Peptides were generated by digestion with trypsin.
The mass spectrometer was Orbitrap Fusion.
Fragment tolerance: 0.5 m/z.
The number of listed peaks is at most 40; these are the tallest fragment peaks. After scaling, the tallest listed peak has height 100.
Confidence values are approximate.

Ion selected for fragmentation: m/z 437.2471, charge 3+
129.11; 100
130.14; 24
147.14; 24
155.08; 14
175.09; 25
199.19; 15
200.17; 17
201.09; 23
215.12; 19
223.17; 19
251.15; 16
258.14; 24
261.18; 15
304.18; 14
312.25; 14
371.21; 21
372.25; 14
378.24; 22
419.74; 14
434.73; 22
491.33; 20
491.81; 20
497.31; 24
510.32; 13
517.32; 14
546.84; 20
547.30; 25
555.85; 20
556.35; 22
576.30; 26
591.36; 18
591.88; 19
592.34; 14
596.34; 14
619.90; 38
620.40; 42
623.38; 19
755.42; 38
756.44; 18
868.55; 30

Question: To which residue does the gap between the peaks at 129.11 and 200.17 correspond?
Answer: They sit 71.06 apart, and that matches alanine (A) (residue mass 71.04).

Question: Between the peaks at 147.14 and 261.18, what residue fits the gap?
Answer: That is a gap of 114.04, so it matches asparagine (N) (residue mass 114.04).

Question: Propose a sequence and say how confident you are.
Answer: AGAEIITHKQNK, 99%

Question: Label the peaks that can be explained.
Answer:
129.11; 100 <b2>
130.14; 24 <unknown>
147.14; 24 <y1>
155.08; 14 <unknown>
175.09; 25 <unknown>
199.19; 15 <unknown>
200.17; 17 <b3>
201.09; 23 <unknown>
215.12; 19 <unknown>
223.17; 19 <unknown>
251.15; 16 <unknown>
258.14; 24 <unknown>
261.18; 15 <y2>
304.18; 14 <unknown>
312.25; 14 <unknown>
371.21; 21 <y3-18 or y9(3+)>
372.25; 14 <unknown>
378.24; 22 <y6(2+)>
419.74; 14 <unknown>
434.73; 22 <y7(2+)>
491.33; 20 <y8(2+)>
491.81; 20 <unknown>
497.31; 24 <unknown>
510.32; 13 <unknown>
517.32; 14 <y4>
546.84; 20 <unknown>
547.30; 25 <unknown>
555.85; 20 <y9(2+)>
556.35; 22 <unknown>
576.30; 26 <unknown>
591.36; 18 <y10(2+)>
591.88; 19 <unknown>
592.34; 14 <unknown>
596.34; 14 <unknown>
619.90; 38 <y11(2+)>
620.40; 42 <unknown>
623.38; 19 <unknown>
755.42; 38 <y6>
756.44; 18 <y6+i>
868.55; 30 <y7>

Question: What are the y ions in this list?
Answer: y1, y2, y4, y6, y7, y8, y9, y10 and y11.

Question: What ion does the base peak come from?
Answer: What appears at m/z 129.11 is b2, namely the first 2 residues (AG), charge 1+.

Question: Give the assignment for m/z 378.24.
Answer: m/z 378.24 is assigned as y6(2+), that is, the last 6 residues (THKQNK), charge 2+.